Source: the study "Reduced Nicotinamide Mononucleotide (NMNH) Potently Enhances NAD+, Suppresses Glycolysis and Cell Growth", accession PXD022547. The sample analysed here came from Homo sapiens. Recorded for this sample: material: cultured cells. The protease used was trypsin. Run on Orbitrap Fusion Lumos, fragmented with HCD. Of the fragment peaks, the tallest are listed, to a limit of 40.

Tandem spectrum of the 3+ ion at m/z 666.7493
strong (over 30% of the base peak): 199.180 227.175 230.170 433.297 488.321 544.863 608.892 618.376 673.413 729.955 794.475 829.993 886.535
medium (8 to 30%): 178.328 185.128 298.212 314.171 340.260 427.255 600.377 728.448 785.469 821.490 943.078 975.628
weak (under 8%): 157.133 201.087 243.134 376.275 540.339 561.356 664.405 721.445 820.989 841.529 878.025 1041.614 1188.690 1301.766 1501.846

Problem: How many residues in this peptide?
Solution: Residues: 14.

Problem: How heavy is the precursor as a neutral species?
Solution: Mass (neutral) 1997.226 Da, computed as (m/z − 1.00728) × 3.

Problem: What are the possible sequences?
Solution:
* ILLAELEQLK[TMT6plex]GQGK[TMT6plex]	99%

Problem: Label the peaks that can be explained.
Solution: 376.275 is y(1) | 433.297 is y(2) | 561.356 is y(3) | 618.376 is y(4) | 975.628 is y(5) | 488.321 is y(5)++ | 544.863 is y(6)++ | 608.892 is y(7)++ | 673.413 is y(8)++ | 729.955 is y(9)++ | 794.475 is y(10)++ | 829.993 is y(11)++ | 886.535 is y(12)++ | 943.078 is y(13)++ | 227.175 is b(2) | 340.260 is b(3) | 540.339 is b(5) | 600.377 is y(7)-NH3++ | 664.405 is y(8)-H2O++ | 721.445 is y(9)-NH3++ | 785.469 is y(10)-H2O++ | 820.989 is y(11)-H2O++ | 878.025 is y(12)-NH3++ | 199.180 is a(2) | 157.133 is internal LA-CO | 185.128 is internal LA | 201.087 is internal AE | 243.134 is internal EL | 298.212 is internal LLA | 314.171 is internal LAE | 427.255 is internal LLAE | 728.448 is internal EQLK[TMT6plex] | 230.170 is intact tag | 821.490 is y(11)-H2O++ iso1

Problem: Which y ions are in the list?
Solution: y1, y2, y3, y4, y5, y6, y7, y8, y9, y10, y11, y12 and y13.